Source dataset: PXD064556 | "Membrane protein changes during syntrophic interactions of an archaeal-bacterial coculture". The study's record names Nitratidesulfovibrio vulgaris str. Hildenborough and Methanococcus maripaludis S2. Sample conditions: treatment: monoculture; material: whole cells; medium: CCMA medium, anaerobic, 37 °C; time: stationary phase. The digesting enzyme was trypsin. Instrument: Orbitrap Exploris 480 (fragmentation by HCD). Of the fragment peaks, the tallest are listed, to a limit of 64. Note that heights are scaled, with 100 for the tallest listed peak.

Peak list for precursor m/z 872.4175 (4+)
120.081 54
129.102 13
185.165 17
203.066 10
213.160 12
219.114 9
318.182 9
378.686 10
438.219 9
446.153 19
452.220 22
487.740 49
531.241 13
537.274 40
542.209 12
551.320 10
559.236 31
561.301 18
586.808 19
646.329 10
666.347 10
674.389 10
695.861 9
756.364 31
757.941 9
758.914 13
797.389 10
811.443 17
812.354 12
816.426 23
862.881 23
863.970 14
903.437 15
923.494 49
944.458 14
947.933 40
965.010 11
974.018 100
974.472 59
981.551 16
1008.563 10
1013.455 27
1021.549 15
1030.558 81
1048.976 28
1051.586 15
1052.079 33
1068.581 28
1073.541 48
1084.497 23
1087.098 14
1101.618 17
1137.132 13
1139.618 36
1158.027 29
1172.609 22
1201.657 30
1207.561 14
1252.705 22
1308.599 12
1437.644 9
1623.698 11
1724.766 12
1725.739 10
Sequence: VRGEGEQFAVVFAAMGITGEESNYFMDEFKK - 99%
Chemical formula: C156H232N38O49S2
Calculated mass: 3485.6272 Da
Error: +3.9 ppm
Intensity explained: 48%
Bonds covered: 17 of 30
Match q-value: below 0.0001
Source protein: A-type ATP synthase subunit B (atpB, Q6LYE6)
Taxon: Methanococcus maripaludis
Neutral mass: 3485.641 Da
Order not shown by the fragments: V1-Q7, G16-I17, G19-E20, S22-Y24, E28-K31
Ion assignments: 120.081 b2-NH3 2+, 129.102 y1-H2O, 219.114 internal FA, 318.182 internal FAV, 378.686 b7 2+, 452.220 b8 2+, 487.740 b9 2+, 537.274 b10 2+, 551.320 y4, 586.808 b11 2+, 666.347 y5, 695.861 b13 2+, 756.364 b7, 797.389 y6, 812.354 y13 2+, 862.881 y14 2+, 903.437 b8, 944.458 y7, 947.933 y16 2+, 974.472 b9, 1013.455 y17 2+, 1048.976 y18 2+, 1073.541 b10, 1084.497 y19 2+, 1158.027 y20 2+, 1172.609 b11, 1207.561 y21 2+, 1308.599 y10, 1437.644 y11, 1623.698 y13, 1724.766 y14